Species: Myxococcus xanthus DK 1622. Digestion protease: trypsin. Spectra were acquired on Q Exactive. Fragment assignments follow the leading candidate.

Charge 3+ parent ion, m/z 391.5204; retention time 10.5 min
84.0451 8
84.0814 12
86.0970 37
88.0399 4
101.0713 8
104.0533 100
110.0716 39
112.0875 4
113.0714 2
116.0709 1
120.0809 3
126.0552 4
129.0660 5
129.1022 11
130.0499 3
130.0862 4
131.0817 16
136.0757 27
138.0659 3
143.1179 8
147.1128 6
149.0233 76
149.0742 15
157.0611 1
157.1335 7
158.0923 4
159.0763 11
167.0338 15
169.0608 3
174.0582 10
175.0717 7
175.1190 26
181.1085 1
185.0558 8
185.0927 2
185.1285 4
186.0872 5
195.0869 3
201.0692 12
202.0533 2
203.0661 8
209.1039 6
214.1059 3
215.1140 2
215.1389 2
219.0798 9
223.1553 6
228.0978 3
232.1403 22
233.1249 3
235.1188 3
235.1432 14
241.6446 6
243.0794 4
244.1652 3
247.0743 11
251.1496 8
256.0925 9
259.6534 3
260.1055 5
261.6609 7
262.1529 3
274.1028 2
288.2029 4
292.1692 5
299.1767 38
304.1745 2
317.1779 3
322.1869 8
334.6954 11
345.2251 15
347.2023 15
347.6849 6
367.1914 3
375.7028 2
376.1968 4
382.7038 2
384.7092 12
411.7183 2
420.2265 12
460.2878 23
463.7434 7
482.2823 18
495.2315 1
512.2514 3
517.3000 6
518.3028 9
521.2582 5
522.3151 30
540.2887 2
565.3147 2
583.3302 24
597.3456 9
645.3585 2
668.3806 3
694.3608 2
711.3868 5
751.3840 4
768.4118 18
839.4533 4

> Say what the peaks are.
104.0533 (immonium M), 110.0716 (immonium H), 86.0970 (immonium L/I), 175.1190 (y(1)), 583.3302 (y(5)), 232.1403 (y(2)), 768.4118 (y(7)), 482.2823 (y(4)), 131.0817 (SA-28 internal), 345.2251 (y(3)), 384.7092 (y(7)^2), 420.2265 (y(8)^2), 159.0763 (SA internal), 247.0743 (b(2)), 256.0925 (DSA-18 internal), 219.0798 (a(2)), 185.0558 (DS-18 internal), 251.1496 (HI internal), 203.0661 (DS internal), 84.0451 (immonium Q-17), 101.0713 (immonium Q), 463.7434 (y(9)^2), 175.0717 (DS-28 internal), 223.1553 (HI-28 internal), 241.6446 (y(4)^2), 347.6849 (y(6)-17^2), 292.1692 (y(5)^2), 711.3868 (y(6)), 129.0660 (AG internal), 186.0872 (GQ internal), 521.2582 (y(10)^2), 112.0875 (immonium R-17), 839.4533 (y(8)), 158.0923 (y(1)-17), 751.3840 (y(7)-17), 88.0399 (immonium D), 376.1968 (y(7)-17^2), 512.2514 (y(10)-18^2), 375.7028 (y(7)-18^2), 411.7183 (y(8)-17^2), 274.1028 (DSA internal), 565.3147 (y(5)-18), 215.1140 (y(2)-17), 694.3608 (y(6)-17)

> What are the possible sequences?
MDSAGQTHIGR
Match confidence: secure, 99%

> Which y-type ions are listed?
y1, y2, y3, y4, y5, y6, y7, y8, y9 and y10.

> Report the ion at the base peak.
m/z 104.0533: immonium M, the immonium ion of methionine.

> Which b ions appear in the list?
b2.